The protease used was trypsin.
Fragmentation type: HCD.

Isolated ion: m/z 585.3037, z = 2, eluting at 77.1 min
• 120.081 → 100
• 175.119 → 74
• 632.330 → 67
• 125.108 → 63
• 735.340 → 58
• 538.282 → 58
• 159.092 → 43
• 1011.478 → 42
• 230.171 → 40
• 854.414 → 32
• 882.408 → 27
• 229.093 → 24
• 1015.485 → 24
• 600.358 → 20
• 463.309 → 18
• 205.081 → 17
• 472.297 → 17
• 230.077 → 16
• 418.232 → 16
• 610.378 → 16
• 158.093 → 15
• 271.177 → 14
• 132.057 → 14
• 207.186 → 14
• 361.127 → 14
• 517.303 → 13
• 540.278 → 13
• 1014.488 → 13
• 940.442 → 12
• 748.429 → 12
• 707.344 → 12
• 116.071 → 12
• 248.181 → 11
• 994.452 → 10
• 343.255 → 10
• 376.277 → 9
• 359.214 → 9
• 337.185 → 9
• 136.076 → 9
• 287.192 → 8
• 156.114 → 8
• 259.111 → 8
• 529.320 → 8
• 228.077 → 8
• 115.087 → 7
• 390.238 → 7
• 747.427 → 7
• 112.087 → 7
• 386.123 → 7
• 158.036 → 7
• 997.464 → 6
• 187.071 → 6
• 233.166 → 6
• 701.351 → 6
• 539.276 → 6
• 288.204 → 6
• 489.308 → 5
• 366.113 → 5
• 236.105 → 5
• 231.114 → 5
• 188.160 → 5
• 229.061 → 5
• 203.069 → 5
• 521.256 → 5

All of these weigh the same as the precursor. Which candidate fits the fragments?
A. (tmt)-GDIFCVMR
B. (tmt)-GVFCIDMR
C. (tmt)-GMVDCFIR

C, which is (tmt)-GMVDCFIR.

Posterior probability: 99%
Marked peaks: 112.09 Imm-R-NH3, 120.08 Imm-F, 158.09 y1-NH3, 175.12 y1, 230.17 cleaved tag, 271.18 y2-NH3, 287.19 b1, 288.20 y2, 366.11 int. DCF, 390.24 a2, 418.23 b2, 489.31 a3, 517.30 b3, 521.26 y4-NH3, 538.28 y4, 632.33 b4, 707.34 a5, 735.34 b5, 854.41 a6, 882.41 b6